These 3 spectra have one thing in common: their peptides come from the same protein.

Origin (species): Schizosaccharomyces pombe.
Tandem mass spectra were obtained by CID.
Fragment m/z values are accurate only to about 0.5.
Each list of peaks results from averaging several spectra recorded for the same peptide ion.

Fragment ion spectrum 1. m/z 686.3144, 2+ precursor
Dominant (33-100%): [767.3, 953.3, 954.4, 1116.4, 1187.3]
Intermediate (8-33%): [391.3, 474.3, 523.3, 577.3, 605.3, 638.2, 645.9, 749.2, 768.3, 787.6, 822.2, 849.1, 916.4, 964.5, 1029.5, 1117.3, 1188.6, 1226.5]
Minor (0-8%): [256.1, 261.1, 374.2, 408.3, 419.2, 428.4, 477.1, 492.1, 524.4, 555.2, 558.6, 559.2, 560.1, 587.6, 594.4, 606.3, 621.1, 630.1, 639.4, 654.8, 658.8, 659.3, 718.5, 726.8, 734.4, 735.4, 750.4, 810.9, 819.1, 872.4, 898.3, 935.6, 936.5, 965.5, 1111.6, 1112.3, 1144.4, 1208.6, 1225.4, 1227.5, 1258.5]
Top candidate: LAAYWEDDFNK [very strong, 99%]
Fragment ions:
- b3, 256.1
- y2, 261.1
- y3, 408.3
- b4, 419.2
- y7(2+), 477.1
- y4, 523.3
- a5, 577.3
- b5, 605.3
- b5 13C, 606.3
- y5, 638.2
- b6, 734.4
- b6 13C, 735.4
- y6-H2O, 749.2
- y6, 767.3
- y6 13C, 768.3
- y7, 953.3
- y7 13C, 954.4
- b8, 964.5
- b8 13C, 965.5
- y8, 1116.4
- y8 13C, 1117.3
- y9, 1187.3
- b10, 1225.4
- y10, 1258.5

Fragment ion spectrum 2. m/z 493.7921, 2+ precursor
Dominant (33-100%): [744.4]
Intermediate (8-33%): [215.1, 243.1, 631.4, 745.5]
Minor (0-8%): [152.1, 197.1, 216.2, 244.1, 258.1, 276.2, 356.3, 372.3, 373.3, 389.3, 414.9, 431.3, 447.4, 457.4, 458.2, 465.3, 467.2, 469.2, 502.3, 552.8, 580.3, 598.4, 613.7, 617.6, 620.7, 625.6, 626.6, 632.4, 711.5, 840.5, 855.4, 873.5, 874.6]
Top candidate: LEIELLEK [very strong, 99%]
Fragment ions:
- a2, 215.1
- b2, 243.1
- b3, 356.3
- y3, 389.3
- y4, 502.3
- y5, 631.4
- y5 13C, 632.4
- b6, 711.5
- y6, 744.4
- y6 13C, 745.5
- b7, 840.5
- y7-H2O, 855.4
- y7, 873.5
- y7 13C, 874.6

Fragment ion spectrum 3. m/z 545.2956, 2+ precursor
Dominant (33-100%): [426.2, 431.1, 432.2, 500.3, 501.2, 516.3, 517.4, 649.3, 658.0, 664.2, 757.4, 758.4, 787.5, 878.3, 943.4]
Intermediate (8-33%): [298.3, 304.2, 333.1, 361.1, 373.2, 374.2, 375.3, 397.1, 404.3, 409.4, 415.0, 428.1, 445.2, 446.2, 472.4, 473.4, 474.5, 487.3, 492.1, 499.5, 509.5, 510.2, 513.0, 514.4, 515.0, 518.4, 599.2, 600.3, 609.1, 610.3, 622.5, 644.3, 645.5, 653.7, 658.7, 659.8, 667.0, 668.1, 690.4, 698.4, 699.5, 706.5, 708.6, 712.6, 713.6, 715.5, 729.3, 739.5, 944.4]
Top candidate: RPGDFALWK [very strong, 98%]
Fragment ions:
- y2, 333.1
- b4, 426.2
- y3, 446.2
- y4, 517.4
- y4 13C, 518.4
- b6, 644.3
- y5, 664.2
- b7, 757.4
- b7 13C, 758.4
- b8, 943.4
- b8 13C, 944.4

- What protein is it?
  Probable cysteine--tRNA ligase (SPAC29E6.06c, Q09860).

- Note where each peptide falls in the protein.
  LAAYWEDDFNK (221-231), RPGDFALWK (318-326), LEIELLEK (492-499).

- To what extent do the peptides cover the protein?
  28 of 754 residues covered (4%).